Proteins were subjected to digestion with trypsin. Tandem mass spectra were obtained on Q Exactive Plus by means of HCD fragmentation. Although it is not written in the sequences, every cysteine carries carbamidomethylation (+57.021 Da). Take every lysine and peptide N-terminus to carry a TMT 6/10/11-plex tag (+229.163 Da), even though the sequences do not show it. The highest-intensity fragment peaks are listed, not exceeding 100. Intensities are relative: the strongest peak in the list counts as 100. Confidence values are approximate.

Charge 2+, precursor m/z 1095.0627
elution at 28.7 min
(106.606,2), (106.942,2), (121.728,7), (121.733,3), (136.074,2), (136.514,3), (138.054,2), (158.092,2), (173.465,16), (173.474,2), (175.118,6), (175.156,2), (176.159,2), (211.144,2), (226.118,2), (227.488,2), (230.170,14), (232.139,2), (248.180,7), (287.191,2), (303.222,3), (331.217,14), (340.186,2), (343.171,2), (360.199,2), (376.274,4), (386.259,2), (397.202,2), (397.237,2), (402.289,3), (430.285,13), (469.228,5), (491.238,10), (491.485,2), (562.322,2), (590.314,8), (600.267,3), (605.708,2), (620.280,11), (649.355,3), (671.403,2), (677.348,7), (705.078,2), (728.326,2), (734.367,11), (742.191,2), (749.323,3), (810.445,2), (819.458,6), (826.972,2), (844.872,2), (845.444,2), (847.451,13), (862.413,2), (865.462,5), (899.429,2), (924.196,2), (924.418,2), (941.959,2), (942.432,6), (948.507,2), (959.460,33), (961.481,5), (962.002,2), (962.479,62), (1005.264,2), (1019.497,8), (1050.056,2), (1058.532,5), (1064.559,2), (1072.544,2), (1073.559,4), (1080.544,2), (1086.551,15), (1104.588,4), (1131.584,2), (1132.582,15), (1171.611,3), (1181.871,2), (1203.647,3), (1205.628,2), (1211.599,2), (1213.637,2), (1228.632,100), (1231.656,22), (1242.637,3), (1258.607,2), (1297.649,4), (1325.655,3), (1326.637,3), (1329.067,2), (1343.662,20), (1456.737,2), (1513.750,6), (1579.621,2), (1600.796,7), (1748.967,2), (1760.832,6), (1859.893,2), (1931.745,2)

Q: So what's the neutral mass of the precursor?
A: From (m/z − 1.00728) × 2 we get 2188.111 Da.

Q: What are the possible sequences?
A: TVCSGLNGLVPLEEMQGR
ID confidence: 0.99

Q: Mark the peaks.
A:
mz,ion
158.092,y1-NH3+
175.118,y1+
211.144,PL internal
230.170,whole tag
232.139,y2+
303.222,a1+
331.217,b1+
340.186,PLE internal
343.171,y3-NH3+
360.199,y3+
402.289,a2+
430.285,b2+
469.228,PLEE internal
491.238,y4+
562.322,a3+
590.314,b3+
600.267,PLEEM internal
620.280,y5+
649.355,a4+
677.348,b4+
728.326,PLEEMQ internal
734.367,b5+
749.323,y6+
819.458,a6+
847.451,b6+
862.413,y7+
942.432,y8-NH3+
959.460,y8+
1058.532,y9+
1086.551,precursor-NH3++
1171.611,y10+
1211.599,y11-NH3+
1213.637,b10-NH3+
1228.632,y11+
1325.655,y12-NH3+